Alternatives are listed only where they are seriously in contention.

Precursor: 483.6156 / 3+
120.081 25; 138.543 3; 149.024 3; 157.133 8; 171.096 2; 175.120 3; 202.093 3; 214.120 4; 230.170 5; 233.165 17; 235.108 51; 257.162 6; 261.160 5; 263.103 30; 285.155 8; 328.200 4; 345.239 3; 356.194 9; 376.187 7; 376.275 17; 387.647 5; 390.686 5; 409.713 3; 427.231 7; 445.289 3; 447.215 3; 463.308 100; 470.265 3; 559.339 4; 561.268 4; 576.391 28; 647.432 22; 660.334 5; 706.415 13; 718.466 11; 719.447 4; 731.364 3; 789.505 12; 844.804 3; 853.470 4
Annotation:
376.275: y(1)
463.308: y(2)
576.391: y(3)
647.432: y(4)
718.466: y(5)
789.505: y(6)
263.103: b(2)
376.187: b(3)
561.268: b(6)
660.334: b(7)
731.364: b(8)
235.108: a(2)
214.120: int(GGV)
233.165: int(FL-CO)
261.160: int(FL)
285.155: int(AGGV)
120.081: F immonium
230.170: tag ion
Possible peptides:
* DFLAGGVAAAISK(tmt) 99%
Chemical formula: C63[13C]4H110N15[15N]O19
Theoretical neutral mass: 1447.8238 Da
Bond coverage: 9 of 12
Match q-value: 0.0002
Stretches of unproven order: D1-F2, A4-G6

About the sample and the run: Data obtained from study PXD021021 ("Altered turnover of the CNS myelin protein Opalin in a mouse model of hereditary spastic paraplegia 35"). Derived from Mus musculus. Protease for the digest: trypsin. Instrument = LTQ Orbitrap Velos. Fragments with a clear isotope pattern were recalculated as singly charged ions.